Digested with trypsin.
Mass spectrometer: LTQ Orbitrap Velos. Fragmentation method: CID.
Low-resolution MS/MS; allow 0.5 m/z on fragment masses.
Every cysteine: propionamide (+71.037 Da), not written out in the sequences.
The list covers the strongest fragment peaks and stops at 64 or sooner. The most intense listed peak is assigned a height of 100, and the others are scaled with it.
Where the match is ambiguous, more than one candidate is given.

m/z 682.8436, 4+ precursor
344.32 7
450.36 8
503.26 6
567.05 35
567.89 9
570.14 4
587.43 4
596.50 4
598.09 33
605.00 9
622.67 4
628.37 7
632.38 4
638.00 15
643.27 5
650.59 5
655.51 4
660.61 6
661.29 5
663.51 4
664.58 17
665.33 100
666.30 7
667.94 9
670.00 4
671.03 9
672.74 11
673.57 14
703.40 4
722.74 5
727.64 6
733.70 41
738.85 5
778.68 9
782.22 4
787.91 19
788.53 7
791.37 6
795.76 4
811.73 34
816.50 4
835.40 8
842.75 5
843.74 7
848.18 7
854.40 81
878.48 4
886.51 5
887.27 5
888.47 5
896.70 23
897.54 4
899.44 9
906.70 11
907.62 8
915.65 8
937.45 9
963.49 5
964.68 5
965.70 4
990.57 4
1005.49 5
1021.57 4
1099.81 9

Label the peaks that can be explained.
- y15³⁺, 598.09
- b7, 628.37
- y19³⁺, 733.70
- y20³⁺, 787.91
- y21³⁺, 811.73
- y22³⁺, 835.40
- y23³⁺, 854.40
- y15²⁺, 896.70
- y7, 899.44
- b18-H2O²⁺, 906.70
- b18²⁺, 915.65
- b10, 937.45
- b20²⁺, 1021.57
- y19²⁺ or b21-H2O²⁺, 1099.81

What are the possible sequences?
APGAAYPTAHPPLAEQQEPDCPIRK
Match confidence: 99%

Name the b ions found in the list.
b7, b10, b18 and b20.

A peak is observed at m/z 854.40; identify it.
The annotation at m/z 854.40 is y23³⁺, which stands for the last 23 residues (GAAYPTAHPPLAEQQEPDCPIRK), charge 3+.